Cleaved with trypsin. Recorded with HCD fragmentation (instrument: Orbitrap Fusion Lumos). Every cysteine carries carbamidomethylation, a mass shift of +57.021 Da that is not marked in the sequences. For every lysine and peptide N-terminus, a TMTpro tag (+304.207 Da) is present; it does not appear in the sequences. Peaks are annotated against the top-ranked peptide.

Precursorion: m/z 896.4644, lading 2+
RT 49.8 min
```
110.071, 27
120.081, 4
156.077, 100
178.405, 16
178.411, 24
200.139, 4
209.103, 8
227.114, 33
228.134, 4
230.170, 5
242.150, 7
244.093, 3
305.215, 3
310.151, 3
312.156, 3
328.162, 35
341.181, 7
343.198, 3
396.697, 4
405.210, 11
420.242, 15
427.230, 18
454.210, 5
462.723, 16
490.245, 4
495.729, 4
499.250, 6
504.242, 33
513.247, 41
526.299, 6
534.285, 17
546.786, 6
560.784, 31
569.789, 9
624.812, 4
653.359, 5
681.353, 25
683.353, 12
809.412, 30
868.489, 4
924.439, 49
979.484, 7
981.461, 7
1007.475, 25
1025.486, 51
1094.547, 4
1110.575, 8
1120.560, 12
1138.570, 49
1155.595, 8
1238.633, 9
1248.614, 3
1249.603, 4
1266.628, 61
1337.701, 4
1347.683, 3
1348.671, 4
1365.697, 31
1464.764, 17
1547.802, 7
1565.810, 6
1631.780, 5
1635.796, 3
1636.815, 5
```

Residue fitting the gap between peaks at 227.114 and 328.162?
The separation is 101.048, consistent with threonine (T) at residue mass 101.048.

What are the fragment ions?
156.077 y1 +H
227.114 y2 +A
328.162 y3 +T
427.230 y4 +V
526.299 y5 +V
868.489 y8 +TLQ
420.242 b1 +D
534.285 b2 +N
681.353 b3 +F
809.412 b4 +Q
924.439 b5 +D
1025.486 b6 +T
1138.570 b7 +L
1266.628 b8 +Q
1365.697 b9 +V
1464.764 b10 +V
1565.810 b11 +T
209.103 y2-H2O
310.151 y3-H2O
1094.547 y10-NH3
1007.475 b6-H2O
1120.560 b7-H2O
1248.614 b8-H2O
1249.603 b8-NH3
1347.683 b9-H2O
1348.671 b9-NH3
1547.802 b11-H2O
653.359 a3
1110.575 a7
1238.633 a8
1337.701 a9
200.139 int QV-CO
228.134 int QV
242.150 int LQ
244.093 int QD
343.198 int TLQ
110.071 imm. H
120.081 imm. F
305.215 cleaved tag

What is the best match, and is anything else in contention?
DNFQDTLQVVTAH
ID confidence: 99%